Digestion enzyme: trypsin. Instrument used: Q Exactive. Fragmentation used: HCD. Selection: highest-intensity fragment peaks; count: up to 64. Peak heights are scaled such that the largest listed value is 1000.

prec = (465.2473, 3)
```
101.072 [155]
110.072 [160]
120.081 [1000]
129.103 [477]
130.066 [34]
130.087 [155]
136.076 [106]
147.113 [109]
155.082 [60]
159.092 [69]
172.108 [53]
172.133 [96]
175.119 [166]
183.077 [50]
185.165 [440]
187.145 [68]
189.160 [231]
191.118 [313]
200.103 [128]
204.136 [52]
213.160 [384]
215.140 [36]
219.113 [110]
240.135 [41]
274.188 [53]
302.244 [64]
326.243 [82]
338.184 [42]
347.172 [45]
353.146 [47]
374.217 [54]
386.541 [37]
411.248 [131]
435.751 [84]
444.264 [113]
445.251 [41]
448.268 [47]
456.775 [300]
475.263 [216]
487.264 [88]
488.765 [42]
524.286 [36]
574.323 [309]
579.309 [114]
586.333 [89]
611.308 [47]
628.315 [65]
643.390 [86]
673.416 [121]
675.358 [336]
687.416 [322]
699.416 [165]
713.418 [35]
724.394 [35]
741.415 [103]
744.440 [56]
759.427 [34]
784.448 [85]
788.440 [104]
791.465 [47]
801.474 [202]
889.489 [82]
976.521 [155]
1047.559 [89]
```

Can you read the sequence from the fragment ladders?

The 3+ precursor at m/z 465.2473 corresponds to a neutral mass of 1392.720 Da.

y series, read from the C-terminus, starting from water plus a proton (19.018):
y1 175.119: +156.101 = R
y2 274.188: +99.069 = V
y3 411.248: +137.060 = H
y5 675.358: +264.110 = a mass that would fit T + Y
y6 788.440: +113.082 = L/I
y7 889.489: +101.049 = T
y8 976.521: +87.032 = S
y9 1047.559: +71.038 = A
Remaining mass between the last y ion and MH+: 346.17 = a gap, not read here

We read the b series from the N-terminus, starting from a proton (1.007):
b2 219.113: +218.106 = a mass that would fit A + F
b3 347.172: +128.059 = Q

Putting the steps together: {218.106}QASTL{264.110}HVR. This is not a full sequence. L = Leu or Ile.

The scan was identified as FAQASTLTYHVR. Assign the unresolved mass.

FA accounts for the 218.106 gap (calc. 218.106).
TY accounts for the 264.110 gap (calc. 264.111).
Total: 1392.715 Da calculated, 1392.720 Da from the precursor.

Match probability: 99%
Ions assigned:
imm F: 120.08
y5: 675.36
a2: 191.12
y1: 175.12
imm H: 110.07
imm Q: 101.07
y8: 976.52
y3: 411.25
y10-H2O^2+: 579.31
b2: 219.11
imm Y: 136.08
y6: 788.44
y9: 1047.56
y7: 889.49
y2: 274.19
b3: 347.17
y5^2+: 338.18
y8^2+: 488.77
y7^2+: 445.25
y9^2+: 524.29